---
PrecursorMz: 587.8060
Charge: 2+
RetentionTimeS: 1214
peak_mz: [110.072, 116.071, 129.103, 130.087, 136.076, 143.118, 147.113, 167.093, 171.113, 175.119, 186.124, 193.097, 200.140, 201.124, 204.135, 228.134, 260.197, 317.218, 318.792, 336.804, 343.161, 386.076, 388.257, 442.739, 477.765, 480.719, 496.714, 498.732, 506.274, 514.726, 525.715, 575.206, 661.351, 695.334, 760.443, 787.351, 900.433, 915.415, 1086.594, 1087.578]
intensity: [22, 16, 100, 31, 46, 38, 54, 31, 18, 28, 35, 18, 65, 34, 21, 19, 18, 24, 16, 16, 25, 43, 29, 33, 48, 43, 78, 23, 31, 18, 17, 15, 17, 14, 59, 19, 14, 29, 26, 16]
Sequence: YGH(cam)C(cam)LVAGLK (75%)
Observed mass: 1173.597 Da
Peaks accounted for: {"129.103": "y1-H2O", "760.443": "y7", "147.113": "y1", "477.765": "y8++", "136.076": "Imm-Y", "130.087": "y1-NH3", "506.274": "y9++", "915.415": "b8", "388.257": "y4", "317.218": "y3", "110.072": "Imm-H", "228.134": "internal VAG", "787.351": "b6", "193.097": "a2", "260.197": "y2", "575.206": "b4"}

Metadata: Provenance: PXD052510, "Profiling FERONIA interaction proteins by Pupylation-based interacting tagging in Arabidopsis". The sample was obtained from Arabidopsis thaliana. Conditions of this sample: strain: Col-0; extract: anti-FLAG immunoprecipitation of pupylated proteins. Proteins were proteolysed with trypsin. Setup: Orbitrap Fusion Lumos, HCD.